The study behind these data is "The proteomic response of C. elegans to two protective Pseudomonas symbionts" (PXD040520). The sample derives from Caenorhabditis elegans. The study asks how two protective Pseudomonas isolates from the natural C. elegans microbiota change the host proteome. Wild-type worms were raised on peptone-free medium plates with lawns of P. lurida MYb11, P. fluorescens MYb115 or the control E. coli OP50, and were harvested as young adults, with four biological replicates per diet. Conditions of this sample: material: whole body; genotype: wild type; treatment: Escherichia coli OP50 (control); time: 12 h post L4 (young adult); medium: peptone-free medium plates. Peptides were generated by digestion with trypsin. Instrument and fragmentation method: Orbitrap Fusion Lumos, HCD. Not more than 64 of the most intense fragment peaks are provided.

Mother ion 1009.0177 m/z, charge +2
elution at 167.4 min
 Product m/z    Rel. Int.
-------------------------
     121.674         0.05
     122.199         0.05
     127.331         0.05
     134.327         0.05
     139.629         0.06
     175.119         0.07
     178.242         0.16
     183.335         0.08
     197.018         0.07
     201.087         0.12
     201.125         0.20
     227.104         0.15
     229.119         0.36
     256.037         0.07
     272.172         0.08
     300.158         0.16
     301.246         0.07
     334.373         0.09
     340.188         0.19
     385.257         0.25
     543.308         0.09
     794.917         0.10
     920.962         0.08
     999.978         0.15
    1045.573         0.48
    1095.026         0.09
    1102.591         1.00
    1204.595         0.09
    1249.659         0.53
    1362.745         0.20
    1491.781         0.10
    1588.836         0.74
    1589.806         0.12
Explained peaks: 175.119 = y1 +R | 272.172 = y2 +P | 385.257 = y3 +L | 1045.573 = y9 | 1102.591 = y10 +G | 1249.659 = y11 +F | 1362.745 = y12 +L | 1491.781 = y13 +E | 1588.836 = y14 +P | 794.917 = y14 2+ | 229.119 = b2 +DL | 300.158 = b3 +A | 201.125 = a2 | 201.087 = internal AE | 227.104 = internal EP | 340.188 = internal PEL
Proposed peptide: DLAEPELFGPTSLFDLPR
Match probability: 99%
Next best: none
Modifications: none | Formula: C93H141N21O29 | Monoisotopic mass: 2016.0204 Da | Share of listed intensity explained: 77% | Source protein: D-aspartate oxidase 3 (ddo-3, O01739) | Protein positions: 134-151 | Taxon: Caenorhabditis elegans | Observed mass: 2016.021 Da | Order taken from the database: D1-L2, P10-D15